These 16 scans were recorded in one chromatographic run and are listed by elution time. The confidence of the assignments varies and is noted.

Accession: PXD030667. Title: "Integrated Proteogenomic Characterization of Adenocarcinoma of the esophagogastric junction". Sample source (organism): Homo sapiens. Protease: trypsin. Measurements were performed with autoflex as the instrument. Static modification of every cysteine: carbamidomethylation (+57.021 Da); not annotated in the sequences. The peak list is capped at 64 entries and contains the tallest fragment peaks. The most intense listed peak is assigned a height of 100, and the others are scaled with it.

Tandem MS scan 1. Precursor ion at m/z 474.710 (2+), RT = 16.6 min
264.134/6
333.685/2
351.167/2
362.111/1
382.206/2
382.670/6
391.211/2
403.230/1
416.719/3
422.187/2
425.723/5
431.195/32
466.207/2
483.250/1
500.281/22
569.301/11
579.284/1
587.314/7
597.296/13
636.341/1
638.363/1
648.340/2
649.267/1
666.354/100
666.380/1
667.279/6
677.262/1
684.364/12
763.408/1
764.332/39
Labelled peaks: 403.230: y3 +VER; 500.281: y4 +P; 667.279: y5 +S(+79.97); 764.332: y6 +P; 382.670: y6(2+); 431.195: y7(2+) +P; 483.250: y4-17; 569.301: y5-98; 649.267: y5-18; 666.354: y6-98; 333.685: y6-98(2+); 763.408: y7-98; 382.206: y7-98(2+); 422.187: y7-18(2+); 264.134: b3-18; 351.167: b4-98; 425.723: p-98(2+); 362.111: int PPS(+79.97)
Peptide: SPPS(+79.97)PVER (confident, 99%)

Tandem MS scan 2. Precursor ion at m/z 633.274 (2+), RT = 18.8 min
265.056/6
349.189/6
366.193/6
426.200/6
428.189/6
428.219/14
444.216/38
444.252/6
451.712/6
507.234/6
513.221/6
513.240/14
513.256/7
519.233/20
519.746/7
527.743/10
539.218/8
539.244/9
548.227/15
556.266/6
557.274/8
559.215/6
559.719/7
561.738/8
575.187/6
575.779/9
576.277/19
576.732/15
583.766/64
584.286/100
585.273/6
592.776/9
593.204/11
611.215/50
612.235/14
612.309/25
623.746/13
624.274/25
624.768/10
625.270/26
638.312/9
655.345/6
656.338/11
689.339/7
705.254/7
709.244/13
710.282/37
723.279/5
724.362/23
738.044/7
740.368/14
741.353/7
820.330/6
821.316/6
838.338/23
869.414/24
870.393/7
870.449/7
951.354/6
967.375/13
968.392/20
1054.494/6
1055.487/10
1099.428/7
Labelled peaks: 444.216: y4; 611.215: y5 +S(+79.97); 710.282: y6 +V; 838.338: y7 +Q; 967.375: y8 +E; 548.227: y9(2+) +Q; 576.732: y10(2+) +G; 428.219: b4; 556.266: b5 +Q; 655.345: b6 +V; 426.200: y4-18; 513.240: y5-98; 593.204: y5-18; 612.309: y6-98; 740.368: y7-98; 820.330: y7-18; 821.316: y7-17; 869.414: y8-98; 539.218: y9-18(2+); 1054.494: y10-98; 527.743: y10-98(2+); 539.244: b5-17; 638.312: b6-17; 724.362: b7-98; 584.286: p-98(2+); 624.274: p-18(2+); 624.768: p-17(2+); 265.056: int S(+79.97)P
Peptide: IGQEQVS(+79.97)PGDR (confident, 99%)

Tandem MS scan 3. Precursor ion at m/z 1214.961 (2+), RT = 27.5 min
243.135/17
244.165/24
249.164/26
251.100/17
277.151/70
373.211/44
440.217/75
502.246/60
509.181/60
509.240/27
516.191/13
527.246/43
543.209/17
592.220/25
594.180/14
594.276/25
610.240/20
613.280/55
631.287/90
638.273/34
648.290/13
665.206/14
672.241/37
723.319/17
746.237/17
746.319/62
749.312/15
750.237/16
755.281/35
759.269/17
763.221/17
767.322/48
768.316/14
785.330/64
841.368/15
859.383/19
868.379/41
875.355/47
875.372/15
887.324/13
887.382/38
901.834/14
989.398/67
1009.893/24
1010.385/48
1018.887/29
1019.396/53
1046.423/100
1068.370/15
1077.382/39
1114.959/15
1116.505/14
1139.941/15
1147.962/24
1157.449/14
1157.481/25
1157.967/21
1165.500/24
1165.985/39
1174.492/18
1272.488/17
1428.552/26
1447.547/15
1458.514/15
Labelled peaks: 244.165: y2 +PK; 373.211: y3 +E; 502.246: y4 +E; 631.287: y5 +E; 746.319: y6 +D; 875.355: y7 +E; 989.398: y8 +N; 1046.423: y9 +G; 1174.492: y10 +Q; 887.324: y15(2+); 277.151: b2 +IY; 440.217: b3 +Y; 527.246: b4 +S; 785.330: b6 +EE; 613.280: y5-18; 1272.488: y11-17; 1068.370: y18-17(2+); 509.240: b4-18; 638.273: b5-18; 767.322: b6-18; 868.379: b7-18; 1157.449: b10-98; 249.164: a2; 1165.985: p-98(2+); 251.100: int YS; 543.209: int YYSE
Peptide: IYYSEETS(+79.97)SDQGNEDEEEPK (tentative, 55%); alternatively IYYSEETSS(+79.97)DQGNEDEEEPK (doubtful, 30%); alternatively IYYSEET(+79.97)SSDQGNEDEEEPK (doubtful, 10%)

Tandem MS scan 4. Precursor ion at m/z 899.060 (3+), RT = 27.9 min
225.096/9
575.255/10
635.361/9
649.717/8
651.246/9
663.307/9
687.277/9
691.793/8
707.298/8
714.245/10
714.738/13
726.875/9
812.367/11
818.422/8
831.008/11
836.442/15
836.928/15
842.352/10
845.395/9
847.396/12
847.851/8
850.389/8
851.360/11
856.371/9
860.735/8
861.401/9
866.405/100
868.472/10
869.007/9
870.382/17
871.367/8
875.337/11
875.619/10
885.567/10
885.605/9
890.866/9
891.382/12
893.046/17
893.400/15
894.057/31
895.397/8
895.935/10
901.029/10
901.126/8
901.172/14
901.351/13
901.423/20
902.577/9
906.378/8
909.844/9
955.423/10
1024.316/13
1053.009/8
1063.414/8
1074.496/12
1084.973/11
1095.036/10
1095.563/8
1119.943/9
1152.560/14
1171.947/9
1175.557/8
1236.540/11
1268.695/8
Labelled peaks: 1268.695: y11; 836.442: y14(2+) +HHE; 1095.036: y19(2+); 1152.560: y20(2+) +D; 1024.316: b9; 649.717: b11(2+) +HH; 714.245: b12(2+) +E; 1063.414: b10-98; 866.405: p-98(3+); 893.046: p-18(3+); 893.400: p-17(3+)
Peptide: S(+79.97)HSDSDLSDHHEPICKPGLELNK (tentative, 55%); alternatively SHS(+79.97)DSDLSDHHEPICKPGLELNK (doubtful, 30%)

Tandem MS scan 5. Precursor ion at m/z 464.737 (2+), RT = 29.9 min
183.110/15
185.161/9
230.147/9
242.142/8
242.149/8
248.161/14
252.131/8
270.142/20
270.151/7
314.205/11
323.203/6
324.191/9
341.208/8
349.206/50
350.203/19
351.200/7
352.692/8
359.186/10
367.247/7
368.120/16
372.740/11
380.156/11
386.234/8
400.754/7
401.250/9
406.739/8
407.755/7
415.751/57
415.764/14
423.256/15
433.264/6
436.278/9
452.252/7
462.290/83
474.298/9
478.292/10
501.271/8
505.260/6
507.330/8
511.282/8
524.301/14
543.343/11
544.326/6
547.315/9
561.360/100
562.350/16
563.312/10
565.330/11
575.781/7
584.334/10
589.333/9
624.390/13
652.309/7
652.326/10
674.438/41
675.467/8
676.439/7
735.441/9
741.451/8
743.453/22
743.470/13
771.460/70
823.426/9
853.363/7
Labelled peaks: 248.161: y2 +TK; 349.206: y3 +T; 462.290: y4 +I; 561.360: y5 +V; 674.438: y6 +L; 368.120: b3 +S(+79.97)SL; 230.147: y2-18; 543.343: y5-18; 544.326: y5-17; 743.470: y7-18; 270.142: b3-98; 415.751: p-98(2+); 314.205: int VIT
Peptide: S(+79.97)SLVITTK (tentative, 50%); alternatively SS(+79.97)LVITTK (tentative, 50%)

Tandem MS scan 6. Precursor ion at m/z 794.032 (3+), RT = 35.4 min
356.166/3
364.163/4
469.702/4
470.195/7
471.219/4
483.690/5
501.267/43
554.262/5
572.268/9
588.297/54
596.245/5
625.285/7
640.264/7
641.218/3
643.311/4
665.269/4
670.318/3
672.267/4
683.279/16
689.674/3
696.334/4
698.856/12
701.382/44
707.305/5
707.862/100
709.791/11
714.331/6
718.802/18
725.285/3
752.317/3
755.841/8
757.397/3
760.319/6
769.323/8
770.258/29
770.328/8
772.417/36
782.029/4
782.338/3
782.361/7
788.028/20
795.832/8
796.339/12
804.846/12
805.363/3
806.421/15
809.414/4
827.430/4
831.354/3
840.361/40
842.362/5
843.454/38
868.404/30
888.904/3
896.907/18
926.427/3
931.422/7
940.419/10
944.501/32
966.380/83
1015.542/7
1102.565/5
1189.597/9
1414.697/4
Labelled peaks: 501.267: y4; 588.297: y5 +S; 701.382: y6 +L; 772.417: y7 +A; 843.454: y8 +A; 944.501: y9 +T; 1015.542: y10 +A; 1102.565: y11 +S; 1189.597: y12 +S; 1414.697: y15 +PGA; 707.862: y15(2+); 757.397: y16(2+) +V; 641.218: b5; 770.258: b6 +E; 966.380: b8 +PV; 483.690: b8(2+); 596.245: b11(2+) +PGA; 683.279: b13(2+) +SS; 718.802: b14(2+) +A; 769.323: b15(2+) +T; 804.846: b16(2+) +A; 840.361: b17(2+) +A; 896.907: b18(2+) +L; 940.419: b19(2+) +S; 698.856: y15-18(2+); 868.404: b8-98; 709.791: b14-18(2+); 760.319: b15-18(2+); 795.832: b16-18(2+); 796.339: b16-17(2+); 831.354: b17-18(2+); 931.422: b19-18(2+); 788.028: p-18(3+); 471.219: int PGASSA
Peptide: T(+79.97)DKTDEPVPGASSATAALSPQEK (fairly confident, 85%); alternatively TDKT(+79.97)DEPVPGASSATAALSPQEK (doubtful, 10%)

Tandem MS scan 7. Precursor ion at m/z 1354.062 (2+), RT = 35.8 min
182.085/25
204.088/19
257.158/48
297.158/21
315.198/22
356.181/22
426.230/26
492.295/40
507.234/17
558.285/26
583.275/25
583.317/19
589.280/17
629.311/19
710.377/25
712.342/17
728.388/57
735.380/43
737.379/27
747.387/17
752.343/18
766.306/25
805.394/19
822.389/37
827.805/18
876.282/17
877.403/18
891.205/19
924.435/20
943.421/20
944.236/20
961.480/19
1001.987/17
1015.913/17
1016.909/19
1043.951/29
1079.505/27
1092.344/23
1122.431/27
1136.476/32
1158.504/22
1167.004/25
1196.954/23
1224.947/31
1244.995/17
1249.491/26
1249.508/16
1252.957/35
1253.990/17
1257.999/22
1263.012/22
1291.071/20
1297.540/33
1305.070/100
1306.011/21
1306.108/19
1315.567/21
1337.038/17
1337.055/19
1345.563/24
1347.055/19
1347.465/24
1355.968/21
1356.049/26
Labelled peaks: 492.295: y4; 735.380: y7 +GGE; 822.389: y8 +S; 1079.505: y11 +AGE; 257.158: b2 +KQ; 558.285: b5 +ETA; 629.311: b6 +A; 728.388: b7 +V; 805.394: y8-17; 710.377: b7-18; 1257.999: b24-18(2+); 1305.070: p-98(2+); 1345.563: p-17(2+)
Peptide: KQETAAVCGET(+79.97)DEEAGESGGEGIFR (leaning, 80%); alternatively KQETAAVCGETDEEAGES(+79.97)GGEGIFR (doubtful, 10%)

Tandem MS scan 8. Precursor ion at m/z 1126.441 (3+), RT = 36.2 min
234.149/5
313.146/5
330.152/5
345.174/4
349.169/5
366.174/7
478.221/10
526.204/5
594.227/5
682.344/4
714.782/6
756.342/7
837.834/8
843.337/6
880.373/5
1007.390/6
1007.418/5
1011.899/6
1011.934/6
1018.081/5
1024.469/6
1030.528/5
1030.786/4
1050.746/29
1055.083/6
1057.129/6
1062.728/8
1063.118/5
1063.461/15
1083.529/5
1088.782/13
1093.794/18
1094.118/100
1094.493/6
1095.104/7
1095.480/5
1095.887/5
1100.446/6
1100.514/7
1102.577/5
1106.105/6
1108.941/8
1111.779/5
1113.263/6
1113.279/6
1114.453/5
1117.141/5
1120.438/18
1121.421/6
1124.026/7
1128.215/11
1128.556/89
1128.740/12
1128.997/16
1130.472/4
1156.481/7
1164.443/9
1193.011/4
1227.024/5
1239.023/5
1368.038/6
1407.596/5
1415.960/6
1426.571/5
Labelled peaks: 234.149: y2 +SK; 349.169: y3 +D; 478.221: y4 +E; 1164.443: y10; 1426.571: y26(2+); 366.174: b3 +DLH; 526.204: b4 +C; 843.337: b7 +TES; 594.227: b10(2+) +QSE; 1007.390: b18(2+); 880.373: y8-98; 714.782: b13-18(2+); 1093.794: p-98(3+); 1120.438: p-18(3+)
Peptide: DLHCTESQSEASTEEGHDSLSVGS(+79.97)FEEDSK (leaning, 70%); alternatively DLHCTESQSEASTEEGHDSLS(+79.97)VGSFEEDSK (doubtful, 20%)

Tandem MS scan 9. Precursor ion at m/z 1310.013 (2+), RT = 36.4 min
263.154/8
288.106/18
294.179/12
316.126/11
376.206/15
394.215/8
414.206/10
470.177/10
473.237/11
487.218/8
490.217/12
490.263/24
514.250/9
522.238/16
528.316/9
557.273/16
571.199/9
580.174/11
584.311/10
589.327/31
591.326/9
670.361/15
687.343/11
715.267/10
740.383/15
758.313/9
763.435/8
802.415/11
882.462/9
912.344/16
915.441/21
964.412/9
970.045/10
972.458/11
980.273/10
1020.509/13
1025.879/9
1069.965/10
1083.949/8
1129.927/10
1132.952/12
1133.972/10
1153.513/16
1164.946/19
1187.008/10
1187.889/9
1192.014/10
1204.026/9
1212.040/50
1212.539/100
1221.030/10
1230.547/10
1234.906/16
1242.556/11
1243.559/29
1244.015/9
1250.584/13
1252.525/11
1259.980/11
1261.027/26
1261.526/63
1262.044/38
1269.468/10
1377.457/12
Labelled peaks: 490.263: y4; 589.327: y5 +V; 915.441: y8 +NPD; 1242.556: y11 +PDD; 394.215: b3 +KQH; 557.273: b4 +Y; 670.361: b5 +L; 1377.457: b10; 473.237: y4-17; 1132.952: y19-98(2+); 376.206: b3-18; 1261.027: p-98(2+); 414.206: int HYL; 1261.526: p-98(2+) isotope
Peptide: KQHYLS(+79.97)S(+79.97)EDEPDDNPDVLDSR (fairly confident, 90%)

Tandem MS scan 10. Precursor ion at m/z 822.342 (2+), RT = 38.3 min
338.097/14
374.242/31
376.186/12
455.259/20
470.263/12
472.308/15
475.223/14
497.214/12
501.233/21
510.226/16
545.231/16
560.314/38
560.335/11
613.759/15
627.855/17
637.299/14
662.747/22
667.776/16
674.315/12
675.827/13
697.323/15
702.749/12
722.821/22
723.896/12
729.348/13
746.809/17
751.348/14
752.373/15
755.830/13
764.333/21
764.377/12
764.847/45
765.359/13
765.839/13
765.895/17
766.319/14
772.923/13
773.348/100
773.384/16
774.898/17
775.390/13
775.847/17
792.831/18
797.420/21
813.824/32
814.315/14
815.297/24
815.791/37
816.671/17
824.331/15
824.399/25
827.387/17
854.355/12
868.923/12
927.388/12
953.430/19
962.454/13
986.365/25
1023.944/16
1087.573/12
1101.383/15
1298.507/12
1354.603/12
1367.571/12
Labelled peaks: 374.242: y3 +VQK; 560.314: y4 +W; 501.233: b4; 773.348: p-98(2+); 813.824: p-17(2+)
Peptide: KENEDS(+79.97)WDWVQK (fairly confident, 90%)

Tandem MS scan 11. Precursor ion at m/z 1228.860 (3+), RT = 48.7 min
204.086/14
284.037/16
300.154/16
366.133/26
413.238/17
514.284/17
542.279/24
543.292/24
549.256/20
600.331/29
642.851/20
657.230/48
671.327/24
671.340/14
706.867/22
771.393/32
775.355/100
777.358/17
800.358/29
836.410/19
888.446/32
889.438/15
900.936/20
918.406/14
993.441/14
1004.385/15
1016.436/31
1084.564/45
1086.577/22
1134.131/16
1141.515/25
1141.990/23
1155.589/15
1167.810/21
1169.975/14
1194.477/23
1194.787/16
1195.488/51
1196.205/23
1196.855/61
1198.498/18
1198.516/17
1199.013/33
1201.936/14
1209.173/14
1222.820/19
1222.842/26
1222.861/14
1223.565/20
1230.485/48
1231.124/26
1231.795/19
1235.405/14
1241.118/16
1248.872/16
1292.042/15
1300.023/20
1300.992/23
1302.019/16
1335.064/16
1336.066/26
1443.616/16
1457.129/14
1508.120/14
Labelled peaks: 549.256: y5; 775.355: y7 +PE; 888.446: y8 +L; 1084.564: y10 +PV; 1155.589: y11 +A; 706.867: y13(2+) +EK; 771.393: y14(2+) +E; 1198.516: y21(2+); 1335.064: y23(2+) +SW; 300.154: b3 +LAD; 413.238: b4 +L; 542.279: b5 +E; 671.327: b6 +E; 800.358: b7 +E; 1016.436: b9 +SE; 1300.992: b22(2+); 514.284: a5; 1196.205: p-98(3+); 1222.861: p-18(3+); 1199.013: y21(2+) isotope
Peptide: LADLEEESESWDNS(+79.97)EAEEEEKAPVLPESTEGR (leaning, 70%); alternatively LADLEEESES(+79.97)WDNSEAEEEEKAPVLPESTEGR (doubtful, 15%)

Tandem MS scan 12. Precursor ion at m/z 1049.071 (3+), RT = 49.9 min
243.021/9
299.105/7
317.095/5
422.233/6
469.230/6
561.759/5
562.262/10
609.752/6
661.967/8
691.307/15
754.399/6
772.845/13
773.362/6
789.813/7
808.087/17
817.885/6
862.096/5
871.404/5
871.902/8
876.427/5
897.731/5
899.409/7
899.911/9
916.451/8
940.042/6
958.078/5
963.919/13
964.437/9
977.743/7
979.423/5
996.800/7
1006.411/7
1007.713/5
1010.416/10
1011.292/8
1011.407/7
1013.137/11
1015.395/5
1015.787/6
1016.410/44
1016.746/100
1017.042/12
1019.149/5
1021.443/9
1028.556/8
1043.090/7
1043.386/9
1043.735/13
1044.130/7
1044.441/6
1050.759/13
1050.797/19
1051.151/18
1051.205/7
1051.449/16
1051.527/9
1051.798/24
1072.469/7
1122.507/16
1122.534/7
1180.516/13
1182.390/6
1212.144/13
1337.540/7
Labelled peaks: 1122.507: y10; 561.759: y10(2+); 691.307: y12(2+) +CV; 772.845: y13(2+) +Y; 899.409: y16(2+) +GPV; 1021.443: y18(2+) +DE; 1016.410: p-98(3+); 1043.386: p-17(3+); 899.911: y16(2+) isotope; 1016.746: p-98(3+) isotope
Peptide: ASFS(+79.97)S(+79.97)FDTTDEGPVYCVPHEEAPAESR (doubtful, 15%); alternatively AS(+79.97)FS(+79.97)SFDTTDEGPVYCVPHEEAPAESR (doubtful, 10%); alternatively AS(+79.97)FSS(+79.97)FDTTDEGPVYCVPHEEAPAESR (doubtful, 10%)

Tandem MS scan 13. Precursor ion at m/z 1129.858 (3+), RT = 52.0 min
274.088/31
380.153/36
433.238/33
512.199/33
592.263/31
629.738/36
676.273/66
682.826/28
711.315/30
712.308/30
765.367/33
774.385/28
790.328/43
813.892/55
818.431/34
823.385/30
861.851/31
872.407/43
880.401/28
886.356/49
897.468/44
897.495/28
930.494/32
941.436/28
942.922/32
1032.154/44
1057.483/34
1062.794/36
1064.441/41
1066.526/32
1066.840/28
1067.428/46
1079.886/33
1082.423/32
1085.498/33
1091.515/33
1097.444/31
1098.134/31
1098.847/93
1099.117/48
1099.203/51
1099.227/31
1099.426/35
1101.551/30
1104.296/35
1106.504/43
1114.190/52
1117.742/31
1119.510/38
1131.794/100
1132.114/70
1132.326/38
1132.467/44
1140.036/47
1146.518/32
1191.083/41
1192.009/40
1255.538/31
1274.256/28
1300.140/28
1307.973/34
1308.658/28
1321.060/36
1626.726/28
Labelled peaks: 676.273: y6; 790.328: y7 +N; 765.367: b14(2+); 872.407: b16(2+) +DV; 1626.726: b15-18
Peptide: KSPSDVKPLPS(+79.97)PDTDVPLSSVEIENPETSDQ (doubtful, 25%); alternatively KS(+79.97)PSDVKPLPSPDTDVPLSSVEIENPETSDQ (doubtful, 20%); alternatively KSPS(+79.97)DVKPLPSPDTDVPLSSVEIENPETSDQ (doubtful, 5%)

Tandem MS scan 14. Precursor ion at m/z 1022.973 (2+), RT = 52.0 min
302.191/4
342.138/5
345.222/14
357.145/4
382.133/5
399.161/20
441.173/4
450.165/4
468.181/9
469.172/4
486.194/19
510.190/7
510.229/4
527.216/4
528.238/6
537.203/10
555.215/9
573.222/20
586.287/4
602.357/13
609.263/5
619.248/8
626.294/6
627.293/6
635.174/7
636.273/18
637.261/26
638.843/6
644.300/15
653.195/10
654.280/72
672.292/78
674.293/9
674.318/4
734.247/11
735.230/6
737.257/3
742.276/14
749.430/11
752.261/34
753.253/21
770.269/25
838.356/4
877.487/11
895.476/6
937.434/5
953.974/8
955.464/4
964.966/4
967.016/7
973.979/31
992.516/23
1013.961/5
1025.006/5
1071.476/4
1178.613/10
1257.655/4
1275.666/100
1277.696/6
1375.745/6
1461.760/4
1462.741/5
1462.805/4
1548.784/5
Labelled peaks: 345.222: y3 +GIR; 602.357: y6 +TGV; 749.430: y7 +F; 877.487: y8 +Q; 992.516: y9 +D; 1178.613: y11 +SV; 1275.666: y12 +P; 1461.760: y14 +SV; 1548.784: y15 +S; 770.269: b8; 1257.655: y12-18; 399.161: b5-98; 486.194: b6-98; 573.222: b7-98; 653.195: b7-18; 672.292: b8-98; 752.261: b8-18; 753.253: b8-17; 955.464: b11-98; 742.276: a8; 973.979: p-98(2+); 1013.961: p-18(2+)
Peptide: GSGS(+79.97)QSSVPSVDQFTGVGIR (tentative, 60%); alternatively GS(+79.97)GSQSSVPSVDQFTGVGIR (doubtful, 30%); alternatively GSGSQS(+79.97)SVPSVDQFTGVGIR (doubtful, 10%)

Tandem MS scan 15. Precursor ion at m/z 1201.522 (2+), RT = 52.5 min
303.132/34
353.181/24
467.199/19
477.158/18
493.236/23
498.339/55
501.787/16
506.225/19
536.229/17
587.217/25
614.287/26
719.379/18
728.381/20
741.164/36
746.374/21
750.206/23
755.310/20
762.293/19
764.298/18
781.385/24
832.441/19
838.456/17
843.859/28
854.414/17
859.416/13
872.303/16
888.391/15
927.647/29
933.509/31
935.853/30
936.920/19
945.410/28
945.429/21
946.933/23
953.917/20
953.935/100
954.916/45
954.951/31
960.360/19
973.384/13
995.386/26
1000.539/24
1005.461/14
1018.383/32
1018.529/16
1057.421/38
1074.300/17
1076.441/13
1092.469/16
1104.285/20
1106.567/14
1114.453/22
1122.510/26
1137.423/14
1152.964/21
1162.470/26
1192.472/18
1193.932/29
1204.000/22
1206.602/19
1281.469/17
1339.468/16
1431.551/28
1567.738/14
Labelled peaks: 498.339: y4; 832.441: y7 +CSS; 1018.529: y9 +SV; 1206.602: y11 +TS; 953.935: y17(2+); 1000.539: y9-18; 945.429: y17-17(2+)
Peptide: QTS(+79.97)VPDQMDNTSSVCSSPLIR (leaning, 70%); alternatively QT(+79.97)SVPDQMDNTSSVCSSPLIR (doubtful, 15%)

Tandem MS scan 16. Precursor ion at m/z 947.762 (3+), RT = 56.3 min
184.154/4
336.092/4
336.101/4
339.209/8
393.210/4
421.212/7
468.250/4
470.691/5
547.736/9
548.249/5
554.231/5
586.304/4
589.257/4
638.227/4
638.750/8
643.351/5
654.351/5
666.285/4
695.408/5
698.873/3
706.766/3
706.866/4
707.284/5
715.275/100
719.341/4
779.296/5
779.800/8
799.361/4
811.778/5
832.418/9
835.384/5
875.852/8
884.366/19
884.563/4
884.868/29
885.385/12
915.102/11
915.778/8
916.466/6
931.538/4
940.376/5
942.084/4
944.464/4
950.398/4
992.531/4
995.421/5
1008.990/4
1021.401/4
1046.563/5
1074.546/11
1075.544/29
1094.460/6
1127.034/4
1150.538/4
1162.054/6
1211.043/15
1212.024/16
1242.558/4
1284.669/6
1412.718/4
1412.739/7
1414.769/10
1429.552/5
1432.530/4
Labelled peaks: 940.376: y8; 470.691: y8(2+); 1094.460: y10 +PG; 547.736: y10(2+); 1429.552: y13 +PGT(+79.97); 715.275: y13(2+); 779.296: y14(2+) +Q; 884.366: y16(2+) +PL; 1211.043: y22(2+); 421.212: b4; 719.341: b7 +PSN; 832.418: b8 +I; 1074.546: b10 +LE; 1284.669: b12 +PL; 1412.739: b13 +Q; 589.257: y11-98(2+); 666.285: y13-98(2+); 706.766: y13-17(2+); 835.384: y16-98(2+); 875.852: y16-17(2+); 1162.054: y22-98(2+); 393.210: a4; 915.102: p-98(3+); 942.084: p-17(3+); 336.092: int PGT(+79.97); 779.800: y14(2+) isotope; 884.868: y16(2+) isotope
Peptide: SGYIPSNILEPLQPGT(+79.97)PGTQGQS(+79.97)PSR (tentative, 60%); alternatively SGYIPSNILEPLQPGT(+79.97)PGTQGQSPS(+79.97)R (doubtful, 25%)